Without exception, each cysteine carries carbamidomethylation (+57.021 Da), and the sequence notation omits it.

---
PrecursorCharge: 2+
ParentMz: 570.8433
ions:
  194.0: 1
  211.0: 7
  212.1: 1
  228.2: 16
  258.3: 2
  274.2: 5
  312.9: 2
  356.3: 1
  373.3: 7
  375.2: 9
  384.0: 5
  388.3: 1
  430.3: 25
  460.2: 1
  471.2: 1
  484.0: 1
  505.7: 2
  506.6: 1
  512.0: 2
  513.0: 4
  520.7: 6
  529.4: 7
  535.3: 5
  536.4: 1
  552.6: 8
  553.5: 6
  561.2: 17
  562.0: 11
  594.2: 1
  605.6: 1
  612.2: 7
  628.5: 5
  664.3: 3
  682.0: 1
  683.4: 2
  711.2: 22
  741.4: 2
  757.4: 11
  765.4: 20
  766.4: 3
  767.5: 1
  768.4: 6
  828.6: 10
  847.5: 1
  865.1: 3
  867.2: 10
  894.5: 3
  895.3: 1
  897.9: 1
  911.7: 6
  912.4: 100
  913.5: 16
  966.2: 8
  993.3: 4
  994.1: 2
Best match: GAALAEVVGVVR
Reliability: 99%
Chemical formula: C50H89N15O15
Calculated mass: 1139.6663 Da
Error: +5.1 ppm
Bonds covered: 7 of 11
Observed mass: 1139.672 Da
Order not shown by the fragments: G1-L4, V11-R12
Peak identities: 274.2 y2 | 373.3 y3 | 430.3 y4 | 529.4 y5 | 628.5 y6 | 757.4 y7 | 828.6 y8 | 384.0 b5 | 612.2 b7 | 711.2 b8 | 768.4 b9 | 867.2 b10

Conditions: Sample source (organism): Oryza sativa. Sample conditions: material: undifferentiated cultured cells; extract: tryptic digest; fraction: IEF fraction 4. Enzyme: trypsin. Instrument: LTQ Orbitrap. Expect fragment mass errors of up to 0.5 m/z.